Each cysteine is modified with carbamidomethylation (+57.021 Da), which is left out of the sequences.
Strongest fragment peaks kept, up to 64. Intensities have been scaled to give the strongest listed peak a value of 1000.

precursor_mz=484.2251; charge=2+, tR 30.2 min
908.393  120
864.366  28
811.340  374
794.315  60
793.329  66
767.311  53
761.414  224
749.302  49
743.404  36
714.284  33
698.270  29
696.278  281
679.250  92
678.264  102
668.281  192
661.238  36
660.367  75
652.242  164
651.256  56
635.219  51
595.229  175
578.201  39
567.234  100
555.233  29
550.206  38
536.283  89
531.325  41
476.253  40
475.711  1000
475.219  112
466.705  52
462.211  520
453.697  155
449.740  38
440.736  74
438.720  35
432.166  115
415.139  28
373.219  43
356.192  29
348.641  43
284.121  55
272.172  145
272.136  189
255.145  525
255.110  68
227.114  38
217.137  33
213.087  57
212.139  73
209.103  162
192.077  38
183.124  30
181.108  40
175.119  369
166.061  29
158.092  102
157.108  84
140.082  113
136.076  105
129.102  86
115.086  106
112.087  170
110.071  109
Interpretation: RDCYTPR [99%]
Modified residues: only the fixed ones
Monoisotopic mass: 966.4341 Da
Share of listed intensity explained: 61%
Cleavages seen: 6 of 6
Observed mass: 966.436 Da
Cleavage: one end was not made by the enzyme
Residues the ladder does not order: none
Peak labels:
175.119 y1 +R
272.172 y2 +P
373.219 y3 +T
536.283 y4 +Y
811.340 y6 +DC
272.136 b2 +RD
432.166 b3 +C
595.229 b4 +Y
696.278 b5 +T
348.641 b5 2+
793.329 b6 +P
157.108 y1-H2O
158.092 y1-NH3
255.145 y2-NH3
356.192 y3-NH3
794.315 y6-NH3
255.110 b2-NH3
415.139 b3-NH3
578.201 b4-NH3
678.264 b5-H2O
679.250 b5-NH3
567.234 a4
668.281 a5
475.219 precursor-H2O 2+
475.711 precursor-NH3 2+
112.087 immonium R-NH3
136.076 immonium Y

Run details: For digestion, trypsin was used. Setup: Orbitrap Exploris 480, HCD.